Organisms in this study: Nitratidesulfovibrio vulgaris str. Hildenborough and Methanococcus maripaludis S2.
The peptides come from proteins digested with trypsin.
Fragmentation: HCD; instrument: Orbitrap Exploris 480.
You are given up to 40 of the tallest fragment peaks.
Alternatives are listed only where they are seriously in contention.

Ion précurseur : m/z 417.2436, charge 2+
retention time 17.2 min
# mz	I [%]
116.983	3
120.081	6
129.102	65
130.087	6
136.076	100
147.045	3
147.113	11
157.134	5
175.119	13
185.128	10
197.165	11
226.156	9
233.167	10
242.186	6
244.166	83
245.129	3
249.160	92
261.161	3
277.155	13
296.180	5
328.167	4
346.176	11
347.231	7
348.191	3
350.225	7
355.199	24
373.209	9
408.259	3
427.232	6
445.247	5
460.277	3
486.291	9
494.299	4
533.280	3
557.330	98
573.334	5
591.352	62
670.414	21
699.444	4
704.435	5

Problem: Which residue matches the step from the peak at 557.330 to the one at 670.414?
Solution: Taking the difference yields 113.084, in agreement with leucine or isoleucine (L/I), residue mass 113.084.

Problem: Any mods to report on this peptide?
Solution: No modifications to list.

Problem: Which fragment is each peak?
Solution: y1-H2O (129.102); y1-NH3 (130.087); immonium Y (136.076); y1 (147.113); internal IA-CO (157.134); internal IA (185.128); y2-H2O (226.156); y2 (244.166); a2 (249.160); b2 (277.155); b3 (348.191); y3-H2O (355.199); y3 (373.209); y4 (486.291); y5 (557.330); y6 (670.414)

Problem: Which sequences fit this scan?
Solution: YIAIEPK
Reliability: 0.99

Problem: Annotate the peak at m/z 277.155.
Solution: m/z 277.155 is labelled b2, which refers to the first 2 residues (YI), charge 1+.

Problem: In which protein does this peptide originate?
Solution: Flagella accessory protein I (flaI, Q6LWN4, Methanococcus maripaludis), residues 70 to 76.